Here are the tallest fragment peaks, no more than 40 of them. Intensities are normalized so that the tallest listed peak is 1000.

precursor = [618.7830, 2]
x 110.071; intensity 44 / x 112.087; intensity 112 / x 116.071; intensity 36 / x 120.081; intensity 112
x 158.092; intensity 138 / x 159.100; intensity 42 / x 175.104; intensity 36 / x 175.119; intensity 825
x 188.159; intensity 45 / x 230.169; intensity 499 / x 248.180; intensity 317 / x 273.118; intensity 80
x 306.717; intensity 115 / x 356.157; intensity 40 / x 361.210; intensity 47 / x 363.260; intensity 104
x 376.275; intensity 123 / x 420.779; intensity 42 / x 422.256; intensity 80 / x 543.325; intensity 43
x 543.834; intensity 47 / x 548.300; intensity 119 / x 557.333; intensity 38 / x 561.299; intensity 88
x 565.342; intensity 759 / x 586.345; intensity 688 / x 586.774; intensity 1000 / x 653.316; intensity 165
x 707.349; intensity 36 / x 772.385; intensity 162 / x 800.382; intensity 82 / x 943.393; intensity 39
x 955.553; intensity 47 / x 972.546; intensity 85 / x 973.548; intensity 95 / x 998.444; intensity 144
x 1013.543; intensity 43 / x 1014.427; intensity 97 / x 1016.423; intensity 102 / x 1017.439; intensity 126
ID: [+229.1629]-MYEFM[+15.9949]DR - 98%
Elemental formula: C51[13C]4H82N11[15N]O16S2 | Calculated mass: 1235.5518 Da | Precursor mass error: -0.3 ppm | Explained intensity: 35% | Bond coverage: 4 of 6 | From protein: Large ribosomal subunit protein uL5 (rplE, A0A222ETJ1) | Residues: 100-106 | Measured neutral mass: 1235.551 Da | Residues the ladder does not order: Y2-E3, M5-D6
Interpreted peaks:
y(1)	175.119
tag ion	230.169
b(3)	653.316
a(4)	772.385
b(6)-CH4SO	998.444
y(1)-NH3	158.092
imm. F	120.081
imm. R-NH3	112.087
b(4)	800.382
y(2)-NH3	273.118
b(1)	361.210

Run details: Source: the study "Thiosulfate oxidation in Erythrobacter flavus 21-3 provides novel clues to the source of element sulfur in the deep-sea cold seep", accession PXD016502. Sample: Qipengyuania flava. Recorded for this sample: strain: 21-3; genome: CP032228; material: cells; genotype: wild type; medium: 2216E marine broth in artificial seawater. Digestion enzyme: trypsin. Instrument: Q Exactive Plus, HCD.